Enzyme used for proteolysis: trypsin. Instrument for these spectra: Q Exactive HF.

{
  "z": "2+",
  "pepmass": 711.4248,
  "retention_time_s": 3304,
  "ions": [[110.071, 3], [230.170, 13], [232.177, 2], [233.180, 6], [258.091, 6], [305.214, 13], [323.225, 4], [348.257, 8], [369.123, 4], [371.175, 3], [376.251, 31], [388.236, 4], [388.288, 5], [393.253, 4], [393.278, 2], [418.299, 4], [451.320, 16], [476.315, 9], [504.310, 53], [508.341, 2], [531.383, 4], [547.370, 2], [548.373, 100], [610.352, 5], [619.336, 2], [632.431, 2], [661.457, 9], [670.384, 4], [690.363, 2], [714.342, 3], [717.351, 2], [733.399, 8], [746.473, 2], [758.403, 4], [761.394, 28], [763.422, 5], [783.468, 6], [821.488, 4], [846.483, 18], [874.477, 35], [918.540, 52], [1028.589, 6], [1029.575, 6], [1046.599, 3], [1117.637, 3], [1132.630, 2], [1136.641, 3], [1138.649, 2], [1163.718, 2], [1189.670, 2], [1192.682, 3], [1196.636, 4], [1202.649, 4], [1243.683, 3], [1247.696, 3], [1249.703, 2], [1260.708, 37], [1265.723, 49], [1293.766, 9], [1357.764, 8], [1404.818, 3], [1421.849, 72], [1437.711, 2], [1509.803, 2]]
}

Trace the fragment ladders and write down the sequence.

At charge 2+, a precursor m/z of 711.4248 gives a neutral mass of 1420.835 Da.

y series, C-terminal end first, starting from the mass of water plus a proton (19.018):
y1 451.320: +432.302 = K(+304.21)
y2 548.373: +97.053 = P
y3 661.457: +113.084 = L/I
y4 821.488: +160.031 = C(+57.02)
y5 918.540: +97.052 = P
y6 1046.599: +128.059 = Q
MH+ - last y ion: 375.24 = A with the terminal +304.21

Take a proton (1.007) as the start and read the b series from the N-terminus:
b1 376.251: +375.244 = A with the terminal +304.21
b2 504.310: +128.059 = Q
b4 761.394: +257.084 = a gap consistent with C(+57.02) + P, or E + Q
b5 874.477: +113.083 = L/I
From the final b ion to the full peptide (MH+, water subtracted): 529.35 = a gap consistent with K(+304.21) + P

So the match is (tmtpro)-AQPC(cam)IPK(tmtpro), and its mass works out to 1420.836 Da. The masses do not tell L from I, so that choice is not read from the ladders.

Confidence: 99%
Peaks accounted for: 451.320 [y1], 548.373 [y2], 661.457 [y3], 821.488 [y4], 918.540 [y5], 1046.599 [y6], 376.251 [b1], 504.310 [b2], 761.394 [b4], 874.477 [b5], 1029.575 [y6-NH3], 348.257 [a1], 476.315 [a2], 733.399 [a4], 846.483 [a5], 1421.849 [parent], 258.091 [internal PC(cam)], 371.175 [internal PC(cam)I], 305.214 [intact tag]